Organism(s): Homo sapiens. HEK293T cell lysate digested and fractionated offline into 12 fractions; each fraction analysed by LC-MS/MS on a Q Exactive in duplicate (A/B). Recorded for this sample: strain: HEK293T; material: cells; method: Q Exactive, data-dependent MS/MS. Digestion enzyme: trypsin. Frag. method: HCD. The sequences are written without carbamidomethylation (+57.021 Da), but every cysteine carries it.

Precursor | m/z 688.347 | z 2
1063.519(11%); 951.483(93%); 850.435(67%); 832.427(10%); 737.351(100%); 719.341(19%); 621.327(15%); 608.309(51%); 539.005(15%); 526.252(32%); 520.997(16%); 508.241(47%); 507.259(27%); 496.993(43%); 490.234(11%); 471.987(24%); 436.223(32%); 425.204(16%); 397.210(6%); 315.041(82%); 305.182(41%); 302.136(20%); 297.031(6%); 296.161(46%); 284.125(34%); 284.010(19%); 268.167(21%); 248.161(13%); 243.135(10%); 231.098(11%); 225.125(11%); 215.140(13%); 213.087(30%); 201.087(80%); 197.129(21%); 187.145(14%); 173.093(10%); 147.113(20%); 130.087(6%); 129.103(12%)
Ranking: {"(pyro)-QLAETLETAMGTK": "firm, 99%"}
Modified residues: cyclisation to pyroglutamate on the N-terminus
Formula: C58H98N14O22S
Monoisotopic mass: 1374.6701 Da
Source protein: Uncharacterized protein KIAA1671 (KIAA1671, Q9BY89)
Location: 1279-1291
Observed mass: 1374.679 Da
Annotation:
m/z 129.103: y1-H2O
m/z 130.087: y1-NH3
m/z 147.113: y1
m/z 173.093: int TA
m/z 187.145: int TL-CO
m/z 197.129: a2
m/z 201.087: int AE
m/z 213.087: int ET-H2O
m/z 215.140: int TL
m/z 225.125: b2
m/z 231.098: int ET
m/z 243.135: int LE
m/z 248.161: y2
m/z 268.167: a3
m/z 284.125: int AET-H2O
m/z 296.161: b3
m/z 302.136: int AET
m/z 305.182: y3
m/z 397.210: a4
m/z 425.204: b4
m/z 436.223: y4
m/z 490.234: y5-NH3
m/z 507.259: y5
m/z 508.241: b5-H2O
m/z 526.252: b5
m/z 608.309: y6
m/z 621.327: b6-H2O
m/z 719.341: y7-H2O
m/z 737.351: y7
m/z 832.427: y8-H2O
m/z 850.435: y8
m/z 951.483: y9